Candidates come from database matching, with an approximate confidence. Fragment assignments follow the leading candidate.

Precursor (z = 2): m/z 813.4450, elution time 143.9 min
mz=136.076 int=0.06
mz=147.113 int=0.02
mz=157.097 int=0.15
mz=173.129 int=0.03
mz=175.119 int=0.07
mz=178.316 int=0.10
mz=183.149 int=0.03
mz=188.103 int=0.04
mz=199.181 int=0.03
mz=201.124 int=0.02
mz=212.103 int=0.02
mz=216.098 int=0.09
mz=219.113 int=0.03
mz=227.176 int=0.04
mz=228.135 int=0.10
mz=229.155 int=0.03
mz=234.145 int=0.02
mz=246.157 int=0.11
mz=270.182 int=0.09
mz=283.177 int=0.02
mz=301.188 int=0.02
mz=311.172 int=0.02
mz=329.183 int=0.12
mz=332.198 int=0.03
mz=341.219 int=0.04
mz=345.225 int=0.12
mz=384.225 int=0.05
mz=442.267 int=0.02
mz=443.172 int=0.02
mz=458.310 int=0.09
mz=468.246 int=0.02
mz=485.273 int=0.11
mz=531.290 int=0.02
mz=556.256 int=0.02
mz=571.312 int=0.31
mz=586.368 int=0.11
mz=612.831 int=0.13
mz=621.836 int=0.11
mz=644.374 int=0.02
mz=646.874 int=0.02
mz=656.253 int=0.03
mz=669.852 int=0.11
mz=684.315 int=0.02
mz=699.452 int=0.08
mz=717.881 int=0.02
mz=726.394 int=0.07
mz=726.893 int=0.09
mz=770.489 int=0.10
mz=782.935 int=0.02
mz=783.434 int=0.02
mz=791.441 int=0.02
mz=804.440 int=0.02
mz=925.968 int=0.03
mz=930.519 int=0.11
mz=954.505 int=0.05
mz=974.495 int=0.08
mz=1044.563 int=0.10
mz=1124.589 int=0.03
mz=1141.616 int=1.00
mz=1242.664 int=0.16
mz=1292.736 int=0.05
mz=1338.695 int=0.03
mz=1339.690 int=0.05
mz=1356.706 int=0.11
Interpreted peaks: [(175.119, "y1"), (246.157, "y2"), (345.225, "y3"), (458.310, "y4"), (586.368, "y5"), (699.452, "y6"), (770.489, "y7"), (930.519, "y8"), (1044.563, "y9"), (1141.616, "y10"), (571.312, "y10++"), (1242.664, "y11"), (621.836, "y11++"), (1356.706, "y12"), (157.097, "b1"), (270.182, "b2"), (384.225, "b3"), (485.273, "b4"), (1124.589, "y10-NH3"), (612.831, "y11-H2O++"), (1338.695, "y12-H2O"), (1339.690, "y12-NH3"), (669.852, "y12-H2O++"), (726.394, "y13-H2O++"), (726.893, "y13-NH3++"), (468.246, "b4-NH3"), (804.440, "precursor-H2O++"), (188.103, "internal-NT-CO"), (212.103, "internal-PN"), (216.098, "internal-NT"), (228.135, "internal-LN"), (311.172, "internal-LNT-H2O"), (329.183, "internal-LNT"), (341.219, "internal-QIV"), (443.172, "internal-PNC(+57.02)A"), (556.256, "internal-PNC(+57.02)AL"), (684.315, "internal-PNC(+57.02)ALQ")]
Hits:
  (+43.01)-ILNTPNC(+57.02)ALQIVAR (fairly confident, 85%)
Molecular formula: C69H120N22O21S
Bonds covered: 13 of 13
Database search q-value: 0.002
Residues whose order the peaks leave open: none

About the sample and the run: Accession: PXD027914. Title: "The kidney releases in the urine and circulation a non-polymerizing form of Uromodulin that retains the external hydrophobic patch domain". Sample organism: Homo sapiens. Experimental condition: method: Orbitrap Fusion Lumos, trypsin digest, EThcD. The enzyme used for digestion was trypsin. Method used for fragmentation: HCD.